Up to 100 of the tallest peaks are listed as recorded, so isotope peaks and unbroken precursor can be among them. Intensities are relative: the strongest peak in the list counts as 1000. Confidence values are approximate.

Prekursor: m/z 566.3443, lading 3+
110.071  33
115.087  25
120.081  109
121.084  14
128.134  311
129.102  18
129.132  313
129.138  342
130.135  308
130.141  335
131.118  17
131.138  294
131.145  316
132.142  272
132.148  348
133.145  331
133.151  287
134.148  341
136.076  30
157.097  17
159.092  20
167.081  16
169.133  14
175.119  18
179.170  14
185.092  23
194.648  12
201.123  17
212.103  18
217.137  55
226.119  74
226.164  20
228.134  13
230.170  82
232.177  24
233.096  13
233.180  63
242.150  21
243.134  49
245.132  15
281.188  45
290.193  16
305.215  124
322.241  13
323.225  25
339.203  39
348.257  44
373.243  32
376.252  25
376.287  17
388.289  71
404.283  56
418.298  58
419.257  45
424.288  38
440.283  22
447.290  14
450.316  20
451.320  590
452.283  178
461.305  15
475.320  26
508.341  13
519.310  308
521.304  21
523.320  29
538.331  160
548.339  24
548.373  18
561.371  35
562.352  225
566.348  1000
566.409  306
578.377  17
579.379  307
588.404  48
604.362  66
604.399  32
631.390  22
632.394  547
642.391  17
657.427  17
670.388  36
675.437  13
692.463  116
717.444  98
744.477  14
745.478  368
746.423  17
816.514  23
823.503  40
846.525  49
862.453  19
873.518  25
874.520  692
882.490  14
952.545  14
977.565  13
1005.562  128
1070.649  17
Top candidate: [+304.2071]-VDILEMLQK[+304.2071]
Estimated probability: 0.99
Alternative assignments: none close
Mods: a TMTpro tag on the N-terminus and a TMTpro tag on K9 | Precursor mass error: +1.2 ppm | Protein: Eukaryotic translation initiation factor 4E nuclear import factor 1 (Eif4enif1, A0A8I6A9M0) | Observed mass: 1696.011 Da | Order not fixed by the main ion series: none
Ion assignments: 451.320 is y1; 226.164 is y1^2; 579.379 is y2; 290.193 is y2^2; 692.463 is y3; 823.503 is y4; 952.545 is y5; 404.283 is b1; 519.310 is b2; 632.394 is b3; 745.478 is b4; 874.520 is b5; 1005.562 is b6; 561.371 is y2-H2O; 562.352 is y2-NH3; 675.437 is y3-NH3; 376.287 is a1; 604.399 is a3; 846.525 is a5; 977.565 is a6; 217.137 is int(ML-CO); 242.150 is int(LQ); 243.134 is int(LE); 245.132 is int(ML); 305.215 is intact tag; 128.134 is tag reporter; 129.132 is tag reporter; 129.138 is tag reporter; 130.135 is tag reporter; 130.141 is tag reporter; 131.138 is tag reporter; 131.145 is tag reporter; 132.142 is tag reporter; 132.148 is tag reporter; 133.145 is tag reporter; 133.151 is tag reporter; 134.148 is tag reporter

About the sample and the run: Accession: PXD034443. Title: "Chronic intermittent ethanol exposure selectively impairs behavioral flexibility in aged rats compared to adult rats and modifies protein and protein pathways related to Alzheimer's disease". The sample originates from Rattus norvegicus. The peptides come from proteins digested with trypsin. Instrument used: Q Exactive HF.